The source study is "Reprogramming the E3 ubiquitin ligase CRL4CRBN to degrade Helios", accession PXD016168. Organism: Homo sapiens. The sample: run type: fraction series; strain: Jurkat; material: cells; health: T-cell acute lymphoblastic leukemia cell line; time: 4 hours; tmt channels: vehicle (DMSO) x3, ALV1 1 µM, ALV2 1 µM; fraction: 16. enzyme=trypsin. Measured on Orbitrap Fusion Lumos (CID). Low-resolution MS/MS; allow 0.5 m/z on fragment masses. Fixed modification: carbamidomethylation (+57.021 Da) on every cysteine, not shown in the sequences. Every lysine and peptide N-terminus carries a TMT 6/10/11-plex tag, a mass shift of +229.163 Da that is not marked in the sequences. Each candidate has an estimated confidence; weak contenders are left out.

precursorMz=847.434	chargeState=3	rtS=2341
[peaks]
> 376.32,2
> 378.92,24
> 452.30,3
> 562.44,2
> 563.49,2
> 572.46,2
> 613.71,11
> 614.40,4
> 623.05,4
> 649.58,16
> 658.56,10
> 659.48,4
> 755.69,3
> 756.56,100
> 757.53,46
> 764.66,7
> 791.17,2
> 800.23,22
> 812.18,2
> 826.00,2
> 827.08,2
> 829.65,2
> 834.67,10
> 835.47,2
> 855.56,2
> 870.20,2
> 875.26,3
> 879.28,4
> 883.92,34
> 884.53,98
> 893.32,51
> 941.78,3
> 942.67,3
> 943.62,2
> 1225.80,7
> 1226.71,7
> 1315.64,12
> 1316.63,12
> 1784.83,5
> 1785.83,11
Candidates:
- DHTDQTSETAPDASVPPSVK (confidence 0.99)
Mods: only the fixed ones
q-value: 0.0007
From protein: (E3-independent) E2 ubiquitin-conjugating enzyme (UBE2O, Q9C0C9)
Location: 1214-1233
Measured neutral mass: 2539.280 Da
Order taken from the database: D1-E8, P11-A13, S18-V19
Peak assignments:
756.56 → y5
893.32 → b15^2+
757.53 → y5 iso1
883.92 → b15-H2O^2+
378.92 → y5^2+
800.23 → b13^2+
1316.63 → b10 iso1
1315.64 → b10
613.71 → y10^2+
658.56 → b10^2+
834.67 → b14-H2O^2+
1226.71 → b9-H2O
1225.80 → y10
1784.83 → b15
623.05 → b9^2+
942.67 → y7
941.78 → b16^2+
855.56 → y6
562.44 → y3
943.62 → y7 iso1
572.46 → b8^2+
376.32 → y1